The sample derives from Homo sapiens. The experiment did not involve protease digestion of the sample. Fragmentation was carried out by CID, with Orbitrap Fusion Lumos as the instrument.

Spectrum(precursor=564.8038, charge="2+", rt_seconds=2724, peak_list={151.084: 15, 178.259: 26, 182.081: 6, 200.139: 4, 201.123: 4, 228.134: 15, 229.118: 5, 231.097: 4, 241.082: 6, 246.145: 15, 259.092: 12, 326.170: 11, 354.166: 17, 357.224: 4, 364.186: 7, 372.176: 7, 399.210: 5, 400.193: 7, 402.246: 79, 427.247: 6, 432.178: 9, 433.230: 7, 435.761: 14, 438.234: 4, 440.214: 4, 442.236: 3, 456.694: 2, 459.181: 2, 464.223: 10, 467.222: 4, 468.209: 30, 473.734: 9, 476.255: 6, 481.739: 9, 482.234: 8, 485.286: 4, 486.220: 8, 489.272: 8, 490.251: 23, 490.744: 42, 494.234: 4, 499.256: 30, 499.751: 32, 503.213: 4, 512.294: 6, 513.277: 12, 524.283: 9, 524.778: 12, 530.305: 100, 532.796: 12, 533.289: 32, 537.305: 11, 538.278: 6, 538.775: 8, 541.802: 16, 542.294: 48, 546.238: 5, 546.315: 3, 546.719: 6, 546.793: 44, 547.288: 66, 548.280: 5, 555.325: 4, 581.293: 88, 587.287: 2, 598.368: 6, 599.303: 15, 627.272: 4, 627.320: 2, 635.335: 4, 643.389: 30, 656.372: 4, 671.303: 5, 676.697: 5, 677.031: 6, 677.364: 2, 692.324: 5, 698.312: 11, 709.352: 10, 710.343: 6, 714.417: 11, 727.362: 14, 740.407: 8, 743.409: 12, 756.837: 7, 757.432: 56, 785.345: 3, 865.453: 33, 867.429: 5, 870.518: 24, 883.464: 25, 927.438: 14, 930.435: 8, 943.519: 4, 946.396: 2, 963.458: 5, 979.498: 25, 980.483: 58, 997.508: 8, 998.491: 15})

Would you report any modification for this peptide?
Negative.

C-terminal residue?
Residue: leucine or isoleucine (L/I).

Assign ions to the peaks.
246.145 y2
402.246 y3
530.305 y4
643.389 y5
757.432 y6
870.518 y7
435.761 y7 2+
259.092 b2
372.176 b3
486.220 b4
599.303 b5
727.362 b6
883.464 b7
442.236 b7 2+
997.508 b8
499.256 b8 2+
228.134 y2-H2O
229.118 y2-NH3
512.294 y4-H2O
513.277 y4-NH3
740.407 y6-NH3
427.247 y7-NH3 2+
241.082 b2-H2O
354.166 b3-H2O
468.209 b4-H2O
581.293 b5-H2O
709.352 b6-H2O
865.453 b7-H2O
433.230 b7-H2O 2+
979.498 b8-H2O
980.483 b8-NH3
490.251 b8-H2O 2+
490.744 b8-NH3 2+
231.097 a2
399.210 int QRN

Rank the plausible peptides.
EEINLQRNI (0.99)

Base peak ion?
The peak at m/z 530.305 comes from y4, that is, the last 4 residues (QRNI), charge 1+.

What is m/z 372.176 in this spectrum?
That's b3 at m/z 372.176, in other words the first 3 residues (EEI), charge 1+.

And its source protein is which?
Microcephalin (MCPH1, Q8NEM0), residues 298 to 306.

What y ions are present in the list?
y2, y3, y4, y5, y6 and y7.